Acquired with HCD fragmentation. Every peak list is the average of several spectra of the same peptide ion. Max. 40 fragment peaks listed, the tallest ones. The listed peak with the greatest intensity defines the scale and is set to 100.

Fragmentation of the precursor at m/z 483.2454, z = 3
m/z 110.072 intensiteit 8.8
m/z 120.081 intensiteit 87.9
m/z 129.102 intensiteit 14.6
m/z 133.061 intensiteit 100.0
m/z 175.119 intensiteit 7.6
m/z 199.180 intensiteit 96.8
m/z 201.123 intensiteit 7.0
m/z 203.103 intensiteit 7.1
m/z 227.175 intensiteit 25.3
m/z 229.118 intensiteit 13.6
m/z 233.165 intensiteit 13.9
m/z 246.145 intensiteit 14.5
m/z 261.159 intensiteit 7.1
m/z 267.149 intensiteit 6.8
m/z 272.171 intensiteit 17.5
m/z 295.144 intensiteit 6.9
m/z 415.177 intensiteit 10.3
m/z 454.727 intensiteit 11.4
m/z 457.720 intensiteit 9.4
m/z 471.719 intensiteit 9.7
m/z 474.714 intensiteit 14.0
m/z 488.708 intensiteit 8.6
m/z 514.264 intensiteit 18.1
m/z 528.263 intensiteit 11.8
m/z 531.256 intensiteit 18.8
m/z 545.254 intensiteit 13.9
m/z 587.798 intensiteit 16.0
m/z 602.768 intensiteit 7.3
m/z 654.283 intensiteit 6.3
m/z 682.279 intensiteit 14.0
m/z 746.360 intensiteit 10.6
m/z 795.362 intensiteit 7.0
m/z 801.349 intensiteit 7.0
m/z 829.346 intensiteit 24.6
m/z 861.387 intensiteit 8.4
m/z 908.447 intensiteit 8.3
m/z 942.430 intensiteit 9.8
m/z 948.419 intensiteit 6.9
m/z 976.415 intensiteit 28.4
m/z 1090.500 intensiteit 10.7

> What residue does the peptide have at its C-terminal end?
Asparagine, N.

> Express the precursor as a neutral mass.
Neutral mass: 1446.714 Da; formula: (m/z − 1.00728) × 3.

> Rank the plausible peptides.
LLDDGKEHFFIN [almost certain]

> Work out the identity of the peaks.
110.072 (H immonium) | 120.081 (F immonium) | 133.061 (y1) | 199.180 (a2) | 227.175 (b2) | 229.118 (y2-NH3) | 233.165 (FI-CO internal) | 246.145 (y2) | 261.159 (FI internal) | 267.149 (FF-CO internal) | 295.144 (FF internal) | 454.727 (b8 2+) | 528.263 (b9 2+) | 545.254 (y9-NH3 2+) | 602.768 (y10-NH3 2+) | 908.447 (b8)

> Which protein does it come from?
Uncharacterized protein YncE (yncE, P76116), residues 224 to 235.